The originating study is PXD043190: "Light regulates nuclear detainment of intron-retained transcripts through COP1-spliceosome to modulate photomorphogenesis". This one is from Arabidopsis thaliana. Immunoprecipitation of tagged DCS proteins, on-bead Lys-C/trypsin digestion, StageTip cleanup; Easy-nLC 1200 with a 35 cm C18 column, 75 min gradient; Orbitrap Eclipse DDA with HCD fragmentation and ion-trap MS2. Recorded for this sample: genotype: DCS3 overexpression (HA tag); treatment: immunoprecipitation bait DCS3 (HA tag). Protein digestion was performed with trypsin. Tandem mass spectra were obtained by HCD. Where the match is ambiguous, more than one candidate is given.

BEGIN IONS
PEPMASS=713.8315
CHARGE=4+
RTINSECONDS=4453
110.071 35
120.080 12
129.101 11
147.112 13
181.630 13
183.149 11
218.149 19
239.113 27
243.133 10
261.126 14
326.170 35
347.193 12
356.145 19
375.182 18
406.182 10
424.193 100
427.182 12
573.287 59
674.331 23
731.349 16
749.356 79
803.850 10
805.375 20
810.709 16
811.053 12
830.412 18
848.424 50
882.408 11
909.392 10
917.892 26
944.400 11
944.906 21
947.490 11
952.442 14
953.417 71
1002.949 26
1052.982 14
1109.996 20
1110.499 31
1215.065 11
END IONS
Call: HTGQPLDVVANNMDRDHFMTPEEAK (firm)
Mods: none
Monoisotopic mass: 2851.3018 Da
Error: -1.7 ppm
Cleavages seen: 17 of 24
Order taken from the database: H1-T2, G3-Q4, M13-D16, P21-E22
Annotated peaks:
* 147.112 = y(1)
* 218.149 = y(2)
* 347.193 = y(3)
* 573.287 = y(5)
* 674.331 = y(6)
* 805.375 = y(7)
* 952.442 = y(8)
* 803.850 = y(13)^2
* 917.892 = y(15)^2
* 953.417 = y(16)^2
* 1002.949 = y(17)^2
* 1109.996 = y(19)^2
* 1215.065 = y(21)^2
* 239.113 = b(2)
* 424.193 = b(4)
* 261.126 = b(5)^2
* 749.356 = b(7)
* 375.182 = b(7)^2
* 848.424 = b(8)
* 947.490 = b(9)
* 882.408 = b(16)^2
* 129.101 = y(1)-18
* 909.392 = y(15)-17^2
* 944.400 = y(16)-18^2
* 944.906 = y(16)-17^2
* 406.182 = b(4)-18
* 731.349 = b(7)-18
* 830.412 = b(8)-18
* 326.170 = int PLD
* 356.145 = int PEE
* 427.182 = int PEEA
* 110.071 = immonium H
* 120.080 = immonium F
* 1110.499 = y(19)^2 iso1